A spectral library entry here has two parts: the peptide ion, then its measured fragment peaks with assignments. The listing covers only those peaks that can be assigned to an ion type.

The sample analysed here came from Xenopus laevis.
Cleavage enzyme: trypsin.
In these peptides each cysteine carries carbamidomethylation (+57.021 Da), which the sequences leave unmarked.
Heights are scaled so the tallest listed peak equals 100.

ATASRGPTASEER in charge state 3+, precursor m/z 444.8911
145.096 8 a2
155.079 3 b2-H2O
173.095 7 b2
175.119 4 y1
226.122 3 b3-H2O
260.626 3 y4^2+
304.167 7 y2
315.180 2 int. ASR
421.218 4 y12^3+
433.200 5 y3
520.246 6 y4
580.782 27 y11^2+
591.291 7 y5
622.321 2 y12-H2O^2+
622.814 3 y12-NH3^2+
692.332 4 y6
789.373 2 y7
795.426 2 b9-H2O
846.414 5 y8
1002.511 3 y9
1071.502 3 y10-H2O
1089.541 17 y10
1142.552 9 y11-H2O
1160.590 100 y11
1261.603 14 y12
Confidence in the match: 0.99

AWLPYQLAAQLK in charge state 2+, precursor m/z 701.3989
86.097 14 immonium L/I
136.074 9 immonium Y
147.112 6 y1
159.091 9 immonium W
230.128 32 a2
258.125 100 b2
260.196 6 y2
271.137 9 int. AAQ
370.247 7 y3-H2O
371.218 9 b3
384.220 12 int. QLAA
388.251 7 y3
389.182 40 int. PYQ
405.218 10 int. YQL
459.295 12 y4
516.310 8 y9^2+
530.343 15 y5
573.299 10 int. PYQLA
643.430 9 y6
934.556 9 y8
1031.575 11 y9
Confidence in the match: 0.99

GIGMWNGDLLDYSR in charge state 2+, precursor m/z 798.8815
86.098 20 immonium L/I
136.074 10 immonium Y
143.118 22 a2
159.094 32 immonium W
171.108 19 b2
175.121 24 y1
228.136 100 b3
245.135 13 y2-NH3
251.101 18 int. YS
359.177 12 b4
408.178 10 y3-NH3
425.219 75 y3
432.173 17 int. MWN
523.217 14 y4-NH3
540.258 25 y4
653.330 17 y5
766.396 23 y6
881.447 21 y7
938.471 51 y8
1035.490 36 y9-NH3
1052.497 25 y9
1221.553 16 y10-NH3
1238.565 22 y10
1426.603 10 y12
Confidence in the match: 0.99

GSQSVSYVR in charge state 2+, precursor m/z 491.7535
84.046 17 immonium Q-NH3
101.073 33 immonium Q
117.067 6 a2
127.052 6 b2-H2O
175.121 26 y1
235.145 11 int. YV-CO
255.107 7 b3-H2O
257.165 10 y2-NH3
263.143 6 int. YV
274.193 14 y2
342.148 16 b4-H2O
437.255 17 y3
507.263 7 y4-NH3
524.291 100 y4
623.362 35 y5
692.375 14 y6-H2O
710.377 62 y6
820.435 19 y7-H2O
821.424 12 y7-NH3
838.425 6 y7
Confidence in the match: 0.99

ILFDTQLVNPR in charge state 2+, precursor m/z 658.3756
86.097 100 immonium L/I
120.082 26 immonium F
175.117 23 y1
199.183 70 a2
227.170 34 b2
255.148 22 y2-NH3
272.173 32 y2
356.242 43 b3-H2O
364.151 26 int. FDT
369.181 28 y3-NH3
386.224 20 y3
485.289 29 y4
598.375 44 y5
726.444 30 y6
827.450 21 y7
942.497 35 y8
1089.555 45 y9
Confidence in the match: 0.99

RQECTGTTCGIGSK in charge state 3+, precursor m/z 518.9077
234.146 15 y2
285.170 24 b2
291.168 74 y3
361.681 22 y7^2+
386.222 20 a3
404.255 15 y4
414.216 93 b3
461.279 65 y5
513.234 57 precursor-NH3^3+
574.251 43 b4
603.310 13 y6-H2O
621.316 100 y6
647.298 15 a5
675.296 32 b5
704.328 17 y7-H2O
722.346 69 y7
732.322 33 b6
805.380 14 y8-H2O
815.350 13 b7-H2O
823.413 31 y8
833.377 17 b7
862.425 20 y9-H2O
880.420 22 y9
916.399 11 b8-H2O
963.456 11 y10-H2O
1133.448 12 b10-H2O
Confidence in the match: 0.99